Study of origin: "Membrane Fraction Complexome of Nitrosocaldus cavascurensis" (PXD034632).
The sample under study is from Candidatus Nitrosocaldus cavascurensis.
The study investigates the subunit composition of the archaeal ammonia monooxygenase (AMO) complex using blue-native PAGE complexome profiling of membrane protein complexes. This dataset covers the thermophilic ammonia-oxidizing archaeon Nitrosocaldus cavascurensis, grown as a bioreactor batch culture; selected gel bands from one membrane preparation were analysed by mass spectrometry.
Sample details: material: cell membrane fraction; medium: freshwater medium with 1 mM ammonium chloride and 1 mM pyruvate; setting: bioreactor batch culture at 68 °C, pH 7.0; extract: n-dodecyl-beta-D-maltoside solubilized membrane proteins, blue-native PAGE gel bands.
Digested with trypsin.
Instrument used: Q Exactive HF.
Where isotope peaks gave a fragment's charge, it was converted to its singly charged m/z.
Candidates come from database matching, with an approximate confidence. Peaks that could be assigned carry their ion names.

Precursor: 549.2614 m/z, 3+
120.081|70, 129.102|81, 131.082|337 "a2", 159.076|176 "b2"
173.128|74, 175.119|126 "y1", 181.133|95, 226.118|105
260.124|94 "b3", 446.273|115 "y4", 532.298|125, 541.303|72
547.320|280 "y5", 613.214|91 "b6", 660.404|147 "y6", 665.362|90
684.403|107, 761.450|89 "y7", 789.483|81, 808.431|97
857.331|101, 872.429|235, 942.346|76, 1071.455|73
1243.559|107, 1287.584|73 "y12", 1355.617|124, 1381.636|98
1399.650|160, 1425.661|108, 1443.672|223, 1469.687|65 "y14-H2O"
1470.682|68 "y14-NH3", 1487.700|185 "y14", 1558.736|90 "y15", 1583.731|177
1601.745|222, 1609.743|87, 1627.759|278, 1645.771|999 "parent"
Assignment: SATVTDNGTTLTGTIR and a calcium ion in place of two protons (+37.947 Da), position not fixed by the fragments (0.90)
From protein: Putative prepilin peptidase (NCAV_1343, A0A2K5ASB4) | Organism: Candidatus Nitrosocaldus